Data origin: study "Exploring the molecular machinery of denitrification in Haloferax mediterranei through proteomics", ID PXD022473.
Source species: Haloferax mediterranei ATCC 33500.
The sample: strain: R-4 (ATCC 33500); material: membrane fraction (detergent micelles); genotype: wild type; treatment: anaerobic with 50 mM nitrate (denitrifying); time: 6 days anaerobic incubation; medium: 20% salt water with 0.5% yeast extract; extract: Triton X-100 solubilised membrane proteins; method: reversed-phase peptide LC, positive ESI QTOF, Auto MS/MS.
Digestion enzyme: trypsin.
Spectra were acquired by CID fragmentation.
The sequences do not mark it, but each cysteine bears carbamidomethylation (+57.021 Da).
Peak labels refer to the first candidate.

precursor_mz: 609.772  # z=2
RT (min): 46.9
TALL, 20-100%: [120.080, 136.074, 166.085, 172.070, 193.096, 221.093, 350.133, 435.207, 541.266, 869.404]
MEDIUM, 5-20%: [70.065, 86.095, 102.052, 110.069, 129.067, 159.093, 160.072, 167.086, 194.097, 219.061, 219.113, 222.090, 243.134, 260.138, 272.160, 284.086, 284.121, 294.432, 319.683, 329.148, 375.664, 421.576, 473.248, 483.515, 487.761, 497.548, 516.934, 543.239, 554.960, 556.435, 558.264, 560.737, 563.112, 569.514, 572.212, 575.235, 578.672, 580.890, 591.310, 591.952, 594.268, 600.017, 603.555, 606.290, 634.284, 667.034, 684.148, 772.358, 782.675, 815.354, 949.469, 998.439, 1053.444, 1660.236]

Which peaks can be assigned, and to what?
y1 (166.085), y2 (329.148), y6 (772.358), y7 (869.404), y7^2+ (435.207), y8 (998.439), b2 (221.093), b3 (350.133), b9 (1053.444), a2 (193.096), int(PAD) (284.121), immonium P (70.065), immonium F (120.080), immonium Y (136.074)

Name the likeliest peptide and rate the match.
1. GYEPADKEYF, 0.98